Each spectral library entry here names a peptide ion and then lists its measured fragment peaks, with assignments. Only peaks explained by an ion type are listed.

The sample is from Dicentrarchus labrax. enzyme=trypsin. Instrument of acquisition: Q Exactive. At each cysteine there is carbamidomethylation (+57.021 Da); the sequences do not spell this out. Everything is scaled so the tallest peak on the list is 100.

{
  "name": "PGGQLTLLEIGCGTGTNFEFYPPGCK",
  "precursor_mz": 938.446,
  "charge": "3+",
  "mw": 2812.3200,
  "peaks": {"212.102": [4, "b3"],"215.138": [2, "int. LT"],"227.175": [2, "int. LL"],"233.128": [2, "int. YP-CO"],"242.148": [2, "int. QL"],"243.133": [2, "int. LE"],"249.122": [2, "int. FE-CO"],"261.123": [2, "int. YP"],"262.118": [4, "int. NF"],"277.118": [2, "int. FE"],"289.133": [2, "y2-H2O"],"307.143": [3, "y2"],"315.111": [2, "int. PGC"],"340.161": [16, "b4"],"364.164": [5, "y3"],"412.165": [2, "int. PPGC"],"425.249": [5, "a5"],"436.219": [4, "b5-NH3"],"453.245": [12, "b5"],"461.216": [19, "y4"],"536.281": [10, "b6-H2O"],"554.292": [6, "b6"],"558.269": [100, "y5"],"639.381": [2, "a7"],"649.364": [9, "b7-H2O"],"667.374": [11, "b7"],"721.333": [11, "y6"],"752.468": [2, "a8"],"762.448": [3, "b8-H2O"],"780.460": [9, "b8"],"868.402": [8, "y7"],"891.492": [3, "b9-H2O"],"909.502": [16, "b9"],"997.446": [9, "y8"],"1022.584": [8, "b10"],"1144.514": [4, "y9"],"1258.545": [2, "y10"],"1399.598": [2, "y12-NH3"],"1416.625": [3, "y12"]}
}
Estimated confidence: 99%

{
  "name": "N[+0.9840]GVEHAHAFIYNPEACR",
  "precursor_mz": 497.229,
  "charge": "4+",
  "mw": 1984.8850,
  "peaks": {"158.092": [8, "y1-NH3"],"175.119": [38, "y1"],"199.107": [15, "int. PE-CO"],"227.103": [12, "int. PE"],"278.113": [7, "int. YN"],"307.639": [18, "y5-H2O^2"],"316.645": [40, "y5^2"],"318.123": [13, "y2-NH3"],"335.149": [11, "y2"],"373.664": [17, "b7^2"],"389.160": [6, "y3-NH3"],"400.179": [6, "b8-H2O^2"],"406.186": [100, "y3"],"409.183": [41, "b8^2"],"482.717": [58, "b9^2"],"517.219": [49, "y4-H2O"],"535.229": [54, "y4"],"538.226": [7, "b5"],"539.259": [15, "b10^2"],"609.261": [11, "b6"],"632.282": [60, "y5"],"677.812": [6, "b12^2"],"746.321": [17, "b7"],"817.357": [33, "b8"],"964.427": [37, "b9"],"1077.512": [14, "b10"]}
}
Estimated confidence: 95%